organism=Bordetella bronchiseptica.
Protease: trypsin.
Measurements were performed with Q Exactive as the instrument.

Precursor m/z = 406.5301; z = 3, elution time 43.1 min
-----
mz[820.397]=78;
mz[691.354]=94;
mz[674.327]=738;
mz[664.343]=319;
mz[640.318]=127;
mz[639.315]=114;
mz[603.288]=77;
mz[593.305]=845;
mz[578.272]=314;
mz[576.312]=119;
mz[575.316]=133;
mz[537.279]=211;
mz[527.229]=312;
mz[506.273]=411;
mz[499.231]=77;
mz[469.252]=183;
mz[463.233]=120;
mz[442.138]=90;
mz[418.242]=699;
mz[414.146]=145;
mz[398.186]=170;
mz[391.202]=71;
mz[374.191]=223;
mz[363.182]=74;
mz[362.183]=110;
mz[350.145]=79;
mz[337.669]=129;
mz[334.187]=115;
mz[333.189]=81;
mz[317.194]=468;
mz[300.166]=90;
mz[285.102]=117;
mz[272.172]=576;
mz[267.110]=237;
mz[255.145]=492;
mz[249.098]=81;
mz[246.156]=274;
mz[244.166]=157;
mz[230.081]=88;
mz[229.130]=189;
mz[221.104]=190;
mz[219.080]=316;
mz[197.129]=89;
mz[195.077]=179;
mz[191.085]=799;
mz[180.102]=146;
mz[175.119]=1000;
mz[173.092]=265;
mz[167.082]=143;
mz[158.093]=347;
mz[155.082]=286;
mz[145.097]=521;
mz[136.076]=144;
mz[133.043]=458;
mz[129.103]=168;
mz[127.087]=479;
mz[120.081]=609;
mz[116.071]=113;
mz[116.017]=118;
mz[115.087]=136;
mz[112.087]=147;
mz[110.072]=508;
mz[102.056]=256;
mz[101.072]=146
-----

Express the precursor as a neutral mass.
1216.568 Da = 3 × (m/z − 1.00728).

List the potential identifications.
  LM[Oxidation]HELC[Carbamidomethyl]TAAR [99%]

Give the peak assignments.
* 102.056 = imm E
* 110.072 = imm H
* 112.087 = imm R-NH3
* 133.043 = imm C(cam)
* 158.093 = y1-NH3
* 175.119 = y1
* 197.129 = b2-CH4SO
* 229.130 = y2-NH3
* 246.156 = y2
* 300.166 = y3-NH3
* 317.194 = y3
* 334.187 = b3-CH4SO
* 337.669 = y6-NH3^2
* 398.186 = b3
* 414.146 = internal-M[Oxidation]HE
* 418.242 = y4
* 463.233 = b4-CH4SO
* 499.231 = a4
* 527.229 = b4
* 576.312 = b5-CH4SO
* 578.272 = y5
* 640.318 = b5
* 674.327 = y6-NH3
* 691.354 = y6
* 820.397 = y7

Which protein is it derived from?
4-hydroxy-tetrahydrodipicolinate synthase (dapA_2, A0ABR4R9T3), residues 238 to 247.

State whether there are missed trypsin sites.
The peptide contains none.